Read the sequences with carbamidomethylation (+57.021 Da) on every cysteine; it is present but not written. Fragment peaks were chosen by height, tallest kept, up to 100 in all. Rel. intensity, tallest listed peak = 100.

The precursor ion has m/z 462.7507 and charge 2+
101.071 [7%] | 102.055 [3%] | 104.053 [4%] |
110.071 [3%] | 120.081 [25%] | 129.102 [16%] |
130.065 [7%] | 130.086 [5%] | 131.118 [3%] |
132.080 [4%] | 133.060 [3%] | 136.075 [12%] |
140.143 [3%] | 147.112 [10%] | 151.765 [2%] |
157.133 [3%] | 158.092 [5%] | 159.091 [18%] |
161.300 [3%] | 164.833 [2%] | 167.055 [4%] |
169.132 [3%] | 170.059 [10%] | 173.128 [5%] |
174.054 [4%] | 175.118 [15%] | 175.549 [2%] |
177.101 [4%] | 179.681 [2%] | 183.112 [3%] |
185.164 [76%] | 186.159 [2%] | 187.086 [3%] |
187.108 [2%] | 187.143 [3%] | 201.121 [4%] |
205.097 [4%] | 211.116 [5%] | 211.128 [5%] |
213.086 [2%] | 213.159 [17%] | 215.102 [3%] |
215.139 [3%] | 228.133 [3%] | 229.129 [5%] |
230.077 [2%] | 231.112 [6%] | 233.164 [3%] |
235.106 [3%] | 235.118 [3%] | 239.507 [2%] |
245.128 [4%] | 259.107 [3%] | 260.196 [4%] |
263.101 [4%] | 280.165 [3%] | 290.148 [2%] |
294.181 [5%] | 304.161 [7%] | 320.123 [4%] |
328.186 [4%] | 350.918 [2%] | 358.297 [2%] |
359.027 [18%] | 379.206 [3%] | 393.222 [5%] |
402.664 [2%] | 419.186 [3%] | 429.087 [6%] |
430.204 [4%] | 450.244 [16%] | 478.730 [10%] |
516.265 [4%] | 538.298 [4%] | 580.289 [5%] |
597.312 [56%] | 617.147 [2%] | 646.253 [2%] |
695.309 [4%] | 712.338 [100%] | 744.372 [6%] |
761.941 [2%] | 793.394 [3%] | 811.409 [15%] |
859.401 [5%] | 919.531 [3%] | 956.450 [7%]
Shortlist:
1) LVDFGFAR [0.99]
PTMs: none; Elemental formula: C44H65N11O11; Precursor mass error: +0.4 ppm; Share of listed intensity explained: 55%; Cleavages seen: 6 of 7; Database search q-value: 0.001; From protein: Ribosomal protein S6 kinase (LOC116307045, A0A6P8J0Q4); Position in protein: 536-543; Measured neutral mass: 923.487 Da; Residues whose order the peaks leave open: F6-A7
Fragment annotation: y(1) +R (175.118), y(3) +FA (393.222), y(4) +G (450.244), y(5) +F (597.312), y(6) +D (712.338), y(7) +V (811.409), b(2) +LV (213.159), b(3) +D (328.186), y(1)-NH3 (158.092), y(2)-NH3 (229.129), y(5)-NH3 (580.289), y(6)-NH3 (695.309), y(7)-H2O (793.394), a(2) (185.164), internal-FG-CO (177.101), internal-VD-CO (187.108), internal-FG (205.097), internal-VD (215.102), internal-DF-CO (235.106), internal-DF (263.101), internal-DFG (320.123), imm. F (120.081)

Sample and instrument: The biological source of the sample is Actinia fragacea. Conditions of this sample: material: nematocysts; extract: SDT buffer protein extract, trypsin digest. Digest: trypsin. The instrument was Q Exactive HF.